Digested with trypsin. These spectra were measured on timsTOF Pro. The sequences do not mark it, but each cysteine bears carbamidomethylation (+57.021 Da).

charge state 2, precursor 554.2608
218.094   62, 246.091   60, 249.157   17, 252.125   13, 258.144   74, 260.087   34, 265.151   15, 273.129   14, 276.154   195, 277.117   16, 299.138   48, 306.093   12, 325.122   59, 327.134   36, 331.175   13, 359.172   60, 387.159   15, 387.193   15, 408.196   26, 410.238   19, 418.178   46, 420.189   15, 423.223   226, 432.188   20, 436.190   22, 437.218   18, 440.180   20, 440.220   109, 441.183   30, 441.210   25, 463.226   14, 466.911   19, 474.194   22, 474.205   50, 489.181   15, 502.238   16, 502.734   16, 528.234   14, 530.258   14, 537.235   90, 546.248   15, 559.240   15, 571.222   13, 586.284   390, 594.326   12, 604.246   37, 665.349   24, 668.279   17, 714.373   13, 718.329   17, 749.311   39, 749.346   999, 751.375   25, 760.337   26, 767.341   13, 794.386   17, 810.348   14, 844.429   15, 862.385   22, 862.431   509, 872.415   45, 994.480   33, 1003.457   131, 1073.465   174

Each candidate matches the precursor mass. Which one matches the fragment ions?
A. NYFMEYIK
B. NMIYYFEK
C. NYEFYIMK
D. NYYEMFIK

Which one? B, NMIYYFEK. Matches among the b and y ions: 0 for A, 7 for B, 0 for C and 1 for D.

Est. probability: 0.99
Fragment annotation: 276.154 is y2 +EK | 423.223 is y3 +F | 586.284 is y4 +Y | 749.346 is y5 +Y | 862.431 is y6 +I | 246.091 is b2 +NM | 359.172 is b3 +I | 258.144 is y2-H2O | 844.429 is y6-H2O | 668.279 is b5-NH3 | 218.094 is a2 | 331.175 is a3 | 277.117 is internal FE | 299.138 is internal YY-CO | 327.134 is internal YY | 408.196 is internal MIY | 440.180 is internal YFE